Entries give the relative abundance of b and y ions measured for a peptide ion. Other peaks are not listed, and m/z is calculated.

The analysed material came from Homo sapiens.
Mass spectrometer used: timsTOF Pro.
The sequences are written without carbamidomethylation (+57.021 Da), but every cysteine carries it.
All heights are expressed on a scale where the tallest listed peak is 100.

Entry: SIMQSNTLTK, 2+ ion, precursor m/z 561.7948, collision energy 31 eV
462.292 = 39 y4 | 576.335 = 38 y5 | 663.367 = 100 y6 | 791.426 = 46 y7 | 922.466 = 43 y8

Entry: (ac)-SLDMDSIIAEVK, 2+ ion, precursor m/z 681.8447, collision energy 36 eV
358.161 = 55 b3 | 375.224 = 100 y3 | 446.261 = 24 y4 | 489.201 = 47 b4 | 559.345 = 6 y5 | 604.228 = 48 b5 | 672.429 = 35 y6 | 759.461 = 6 y7
874.488 = 55 y8 | 1005.529 = 30 y9 | 1120.555 = 50 y10

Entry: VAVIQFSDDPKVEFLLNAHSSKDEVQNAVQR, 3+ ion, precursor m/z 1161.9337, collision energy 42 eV
383.265 = 51 b4 | 658.392 = 48 b6 | 860.451 = 18 b8 | 898.456 = 57 y16(2+) | 975.478 = 23 b9 | 994.030 = 100 b18(2+) | 1062.560 = 38 b19(2+) | 1072.531 = 62 b10
1255.161 = 15 y22(2+) | 1551.268 = 29 y27(2+)

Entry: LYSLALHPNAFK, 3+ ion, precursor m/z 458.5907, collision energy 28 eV
294.181 = 37 y2 | 364.187 = 100 b3 | 365.218 = 52 y3 | 479.261 = 41 y4 | 549.309 = 67 y10(2+) | 576.314 = 100 y5 | 630.840 = 49 y11(2+) | 713.373 = 34 y6
826.457 = 31 y7 | 897.494 = 29 y8 | 1010.578 = 29 y9 | 1097.610 = 23 y10

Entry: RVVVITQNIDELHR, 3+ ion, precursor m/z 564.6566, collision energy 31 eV
312.178 = 37 y2 | 425.262 = 28 y3 | 454.314 = 100 b4 | 554.305 = 21 y4 | 567.398 = 42 b5 | 668.445 = 43 b6 | 669.331 = 41 y5 | 782.416 = 39 y6
796.504 = 54 b7 | 896.458 = 72 y7 | 910.547 = 28 b8 | 1024.517 = 47 y8 | 1125.565 = 13 y9

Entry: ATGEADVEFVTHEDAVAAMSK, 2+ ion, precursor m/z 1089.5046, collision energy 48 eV
359.156 = 39 b4 | 365.185 = 37 y3 | 436.222 = 76 y4 | 507.260 = 6 y5 | 773.331 = 57 b8 | 792.392 = 34 y8 | 920.400 = 49 b9 | 1058.494 = 39 y10
1159.541 = 100 y11 | 1258.610 = 7 y12 | 1405.678 = 24 y13

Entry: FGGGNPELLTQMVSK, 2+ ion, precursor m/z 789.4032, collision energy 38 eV
234.145 = 23 y2 | 262.119 = 10 b3 | 319.140 = 12 b4 | 333.213 = 16 y3 | 433.183 = 76 b5 | 464.254 = 14 y4 | 530.236 = 18 b6 | 592.312 = 25 y5
659.278 = 38 b7 | 693.360 = 68 y6 | 772.362 = 14 b8 | 806.444 = 54 y7 | 885.446 = 30 b9 | 919.528 = 27 y8 | 986.494 = 10 b10 | 1048.571 = 15 y9
1114.553 = 16 b11 | 1145.623 = 100 y10 | 1245.593 = 14 b12 | 1259.666 = 11 y11 | 1316.688 = 8 y12 | 1344.662 = 11 b13 | 1373.709 = 8 y13 | 1430.731 = 5 y14
1431.694 = 5 b14

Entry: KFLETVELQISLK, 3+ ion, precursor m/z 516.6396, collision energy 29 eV
347.229 = 66 y3 | 389.255 = 72 b3 | 460.313 = 59 y4 | 518.297 = 54 b4 | 588.372 = 87 y5 | 601.345 = 39 b10(2+) | 619.345 = 58 b5 | 701.403 = 52 b12(2+)
701.456 = 46 y6 | 718.413 = 15 b6 | 830.498 = 62 y7 | 847.456 = 100 b7 | 960.540 = 35 b8

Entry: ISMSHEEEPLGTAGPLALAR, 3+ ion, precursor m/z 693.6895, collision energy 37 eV
349.221 = 24 y7(2+) | 359.240 = 21 y3 | 384.740 = 31 y8(2+) | 430.277 = 36 y4 | 472.195 = 23 b8(2+) | 520.721 = 17 b9(2+) | 543.361 = 12 y5 | 556.255 = 10 b5
577.263 = 16 b10(2+) | 605.774 = 7 b11(2+) | 640.414 = 42 y6 | 656.298 = 46 b12(2+) | 685.297 = 39 b6 | 697.436 = 100 y7 | 768.473 = 32 y8 | 814.340 = 21 b7
869.520 = 28 y9 | 926.542 = 55 y10 | 943.383 = 66 b8 | 983.489 = 18 y19(2+) | 1040.435 = 10 b9 | 1136.679 = 2 y12 | 1153.519 = 10 b10 | 1210.541 = 12 b11
1439.647 = 10 b14

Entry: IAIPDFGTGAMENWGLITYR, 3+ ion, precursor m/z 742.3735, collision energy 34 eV
439.230 = 56 y3 | 454.753 = 58 y7(2+) | 552.314 = 37 y4 | 657.361 = 39 b6 | 665.398 = 33 y5 | 722.420 = 61 y6 | 872.451 = 100 b9 | 908.499 = 27 y7
943.488 = 19 b10 | 964.454 = 45 y17(2+) | 1022.542 = 68 y8 | 1151.584 = 26 y9 | 1282.625 = 25 y10 | 1317.614 = 27 b13

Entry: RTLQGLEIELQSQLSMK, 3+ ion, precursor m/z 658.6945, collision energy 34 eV
258.156 = 10 b2 | 278.153 = 22 y2 | 365.185 = 20 y3 | 371.240 = 17 b3 | 399.727 = 16 b7(2+) | 456.269 = 17 b8(2+) | 478.269 = 18 y4 | 499.299 = 13 b4
520.790 = 13 b9(2+) | 556.320 = 53 b5 | 606.328 = 23 y5 | 653.340 = 8 y11(2+) | 669.404 = 45 b6 | 684.878 = 15 b12(2+) | 693.360 = 53 y6 | 798.447 = 100 b7
805.449 = 13 b14(2+) | 821.419 = 35 y7 | 911.531 = 25 b8 | 934.503 = 20 y8 | 1040.573 = 45 b9 | 1063.545 = 42 y9 | 1153.658 = 13 b10 | 1176.629 = 7 y10
1281.716 = 13 b11 | 1305.672 = 14 y11 | 1368.748 = 10 b12

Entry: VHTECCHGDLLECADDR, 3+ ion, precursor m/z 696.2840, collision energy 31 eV
237.135 = 27 b2 | 290.146 = 38 y2 | 318.624 = 8 y5(2+) | 338.182 = 6 b3 | 383.145 = 5 y6(2+) | 405.173 = 13 y3 | 439.687 = 6 y7(2+) | 462.676 = 5 b7(2+)
467.225 = 4 b4 | 476.210 = 1 y4 | 491.187 = 11 b8(2+) | 548.700 = 38 b9(2+) | 582.253 = 5 y10(2+) | 605.242 = 23 b10(2+) | 627.255 = 3 b5 | 636.241 = 56 y5
650.783 = 17 y11(2+) | 661.784 = 20 b11(2+) | 726.306 = 21 b12(2+) | 730.798 = 13 y12(2+) | 765.283 = 90 y6 | 787.286 = 8 b6 | 806.321 = 5 b13(2+) | 810.814 = 13 y13(2+)
841.840 = 3 b14(2+) | 875.335 = 25 y14(2+) | 878.367 = 54 y7 | 899.353 = 8 b15(2+) | 924.345 = 2 b7 | 925.859 = 100 y15(2+) | 956.867 = 5 b16(2+) | 981.367 = 2 b8
991.451 = 26 y8 | 994.388 = 10 y16(2+) | 1096.393 = 2 b9 | 1106.478 = 16 y9 | 1163.500 = 23 y10 | 1209.478 = 1 b10 | 1300.559 = 6 y11 | 1322.562 = 3 b11
1451.604 = 2 b12 | 1460.589 = 5 y12 | 1620.620 = 1 y13

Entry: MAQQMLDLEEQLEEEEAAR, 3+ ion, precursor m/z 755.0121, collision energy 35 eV
317.193 = 100 y3 | 331.143 = 41 b3 | 417.185 = 8 y7(2+) | 446.236 = 39 y4 | 459.202 = 29 b4 | 473.727 = 37 y8(2+) | 575.278 = 12 y5 | 590.242 = 27 b5
602.278 = 41 y10(2+) | 703.327 = 40 b6 | 704.321 = 46 y6 | 818.354 = 37 b7 | 833.364 = 36 y7 | 902.917 = 36 y15(2+) | 931.438 = 34 b8 | 946.448 = 32 y8
1060.480 = 40 b9 | 1074.506 = 30 y9 | 1189.523 = 4 b10 | 1203.549 = 29 y10 | 1317.581 = 26 b11 | 1332.591 = 29 y11